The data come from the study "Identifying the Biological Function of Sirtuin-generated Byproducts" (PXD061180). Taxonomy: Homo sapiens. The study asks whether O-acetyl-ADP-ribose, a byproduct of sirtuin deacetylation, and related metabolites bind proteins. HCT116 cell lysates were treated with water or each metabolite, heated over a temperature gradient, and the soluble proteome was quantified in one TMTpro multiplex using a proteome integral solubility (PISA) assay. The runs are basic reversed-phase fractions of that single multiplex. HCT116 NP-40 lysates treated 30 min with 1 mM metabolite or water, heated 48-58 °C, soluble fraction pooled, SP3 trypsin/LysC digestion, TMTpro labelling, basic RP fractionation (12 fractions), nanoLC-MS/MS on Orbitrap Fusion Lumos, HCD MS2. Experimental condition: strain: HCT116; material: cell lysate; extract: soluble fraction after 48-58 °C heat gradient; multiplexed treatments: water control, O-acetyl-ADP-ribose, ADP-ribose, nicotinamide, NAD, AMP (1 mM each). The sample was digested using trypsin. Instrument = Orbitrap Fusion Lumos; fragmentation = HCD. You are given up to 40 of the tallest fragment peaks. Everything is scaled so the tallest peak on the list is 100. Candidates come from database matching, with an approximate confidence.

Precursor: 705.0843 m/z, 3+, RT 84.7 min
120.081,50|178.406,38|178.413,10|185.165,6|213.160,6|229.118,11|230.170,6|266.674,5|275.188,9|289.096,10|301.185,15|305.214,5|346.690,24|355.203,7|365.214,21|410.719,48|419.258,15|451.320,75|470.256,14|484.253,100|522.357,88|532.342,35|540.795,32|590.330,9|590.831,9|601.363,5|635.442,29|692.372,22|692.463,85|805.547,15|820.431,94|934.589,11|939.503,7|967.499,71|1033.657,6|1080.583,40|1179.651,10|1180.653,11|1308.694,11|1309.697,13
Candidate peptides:
- (+304.21)-NIC(+57.02)QFLVEIGLAK(+304.21) (confidence 99%)
Monoisotopic mass: 2112.2262 Da | Precursor error: +2.3 ppm | Bond coverage: 12 of 12 | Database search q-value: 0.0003 | Protein match: Eukaryotic translation initiation factor 1 (EIF1, P41567) | Position in protein: 92-104 | Protein's organism: Homo sapiens
Peak labels:
120.081,50 (F immonium)|178.406,38 (?)|178.413,10 (?)|185.165,6 (LV-CO internal)|213.160,6 (LV internal)|229.118,11 (VE internal)|230.170,6 (?)|266.674,5 (?)|275.188,9 (?)|289.096,10 (C(+57.02)Q internal)|301.185,15 (?)|305.214,5 (tag ion)|346.690,24 (?)|355.203,7 (?)|365.214,21 (?)|410.719,48 (?)|419.258,15 (b1)|451.320,75 (y1)|470.256,14 (?)|484.253,100 (?)|522.357,88 (y2)|532.342,35 (b2)|540.795,32 (?)|590.330,9 (?)|590.831,9 (?)|601.363,5 (?)|635.442,29 (y3)|692.372,22 (b3)|692.463,85 (y4)|805.547,15 (y5)|820.431,94 (b4)|934.589,11 (y6)|939.503,7 (a5)|967.499,71 (b5)|1033.657,6 (y7)|1080.583,40 (b6)|1179.651,10 (b7)|1180.653,11 (b7 M+1)|1308.694,11 (b8)|1309.697,13 (b8 M+1)